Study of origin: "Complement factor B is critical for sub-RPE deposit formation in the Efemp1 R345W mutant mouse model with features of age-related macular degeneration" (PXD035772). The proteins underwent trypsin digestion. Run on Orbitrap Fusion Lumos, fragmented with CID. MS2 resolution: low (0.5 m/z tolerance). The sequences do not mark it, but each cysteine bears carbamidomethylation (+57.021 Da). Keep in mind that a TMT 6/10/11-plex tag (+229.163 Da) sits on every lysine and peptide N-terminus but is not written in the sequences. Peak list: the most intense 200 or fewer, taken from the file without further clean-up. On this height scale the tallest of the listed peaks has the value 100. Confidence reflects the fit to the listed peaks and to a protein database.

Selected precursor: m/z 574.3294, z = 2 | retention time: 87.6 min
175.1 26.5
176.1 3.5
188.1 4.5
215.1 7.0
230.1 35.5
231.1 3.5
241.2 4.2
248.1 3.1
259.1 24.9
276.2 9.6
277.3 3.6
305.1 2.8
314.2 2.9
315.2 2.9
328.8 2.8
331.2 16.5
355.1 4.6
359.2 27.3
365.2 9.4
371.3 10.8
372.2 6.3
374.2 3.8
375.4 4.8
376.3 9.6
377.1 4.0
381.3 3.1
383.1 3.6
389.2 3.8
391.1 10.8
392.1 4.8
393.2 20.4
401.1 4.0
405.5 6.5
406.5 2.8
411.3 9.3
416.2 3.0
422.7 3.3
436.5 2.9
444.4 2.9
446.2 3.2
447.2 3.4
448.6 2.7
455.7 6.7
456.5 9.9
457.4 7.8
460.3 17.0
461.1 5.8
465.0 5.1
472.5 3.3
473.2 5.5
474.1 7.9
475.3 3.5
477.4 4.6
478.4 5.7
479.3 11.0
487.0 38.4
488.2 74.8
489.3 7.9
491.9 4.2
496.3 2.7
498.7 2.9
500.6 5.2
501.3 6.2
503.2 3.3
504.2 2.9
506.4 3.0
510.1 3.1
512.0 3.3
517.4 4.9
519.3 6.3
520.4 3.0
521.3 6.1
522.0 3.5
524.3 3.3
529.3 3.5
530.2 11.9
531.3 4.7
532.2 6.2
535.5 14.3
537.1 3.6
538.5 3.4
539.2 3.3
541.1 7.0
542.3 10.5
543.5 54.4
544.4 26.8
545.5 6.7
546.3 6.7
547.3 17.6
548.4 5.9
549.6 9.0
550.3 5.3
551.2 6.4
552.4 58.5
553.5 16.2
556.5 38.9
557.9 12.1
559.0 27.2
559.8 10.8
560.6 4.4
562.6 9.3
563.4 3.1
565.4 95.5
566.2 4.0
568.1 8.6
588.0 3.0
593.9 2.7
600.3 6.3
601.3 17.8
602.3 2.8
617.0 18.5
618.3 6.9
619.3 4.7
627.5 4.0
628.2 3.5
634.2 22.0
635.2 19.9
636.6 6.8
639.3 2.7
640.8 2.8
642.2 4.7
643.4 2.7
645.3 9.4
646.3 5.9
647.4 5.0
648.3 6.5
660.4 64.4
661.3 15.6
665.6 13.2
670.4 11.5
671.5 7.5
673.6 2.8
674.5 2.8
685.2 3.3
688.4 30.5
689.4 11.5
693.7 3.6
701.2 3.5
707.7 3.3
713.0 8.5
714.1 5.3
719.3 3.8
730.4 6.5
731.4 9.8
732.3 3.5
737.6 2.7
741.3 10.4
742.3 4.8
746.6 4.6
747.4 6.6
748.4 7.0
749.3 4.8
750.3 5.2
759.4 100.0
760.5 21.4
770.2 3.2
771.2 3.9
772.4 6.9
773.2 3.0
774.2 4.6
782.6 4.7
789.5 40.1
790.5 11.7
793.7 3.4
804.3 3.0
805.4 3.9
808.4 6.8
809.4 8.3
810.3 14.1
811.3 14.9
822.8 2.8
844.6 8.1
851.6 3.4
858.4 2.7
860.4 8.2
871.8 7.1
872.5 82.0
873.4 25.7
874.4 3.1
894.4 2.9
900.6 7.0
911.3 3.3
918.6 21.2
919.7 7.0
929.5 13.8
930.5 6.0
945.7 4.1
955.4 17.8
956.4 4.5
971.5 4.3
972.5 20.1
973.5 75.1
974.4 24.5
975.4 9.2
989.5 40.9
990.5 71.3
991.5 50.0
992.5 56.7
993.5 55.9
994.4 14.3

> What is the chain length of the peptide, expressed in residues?
It contains 8 residues.

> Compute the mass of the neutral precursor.
1146.644 Da, found by subtracting 1.00728 from the m/z and multiplying the difference by 2.

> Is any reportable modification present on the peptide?
No, none.

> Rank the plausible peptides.
EELSALTR - 99%

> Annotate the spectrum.
759.4 is b5, 565.4 is precursor-H2O^2, 872.5 is b6, 973.5 is b7, 488.2 is b2, 660.4 is y6, 789.5 is y7, 688.4 is b4, 359.2 is b1, 175.1 is y1, 873.4 is b6 isotope, 259.1 is y2-NH3, 974.4 is b7 isotope, 760.5 is b5 isotope, 601.3 is b3, 955.4 is b7-H2O, 547.3 is y5, 460.3 is y4 or a2, 331.2 is a1, 661.3 is y6 isotope, 790.5 is y7 isotope, 670.4 is b4-H2O, 689.4 is b4 isotope, 371.3 is y3-H2O, 741.3 is b5-H2O, 731.4 is a5, 276.2 is y2, 489.3 is b2 isotope, 548.4 is y5 isotope, 742.3 is b5-H2O isotope, 956.4 is b7-H2O isotope, 389.2 is y3, 529.3 is y5-H2O, 602.3 is b3 isotope

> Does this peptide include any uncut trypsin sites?
No.

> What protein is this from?
Synemin (Synm, Q70IV5), residues 966 to 973.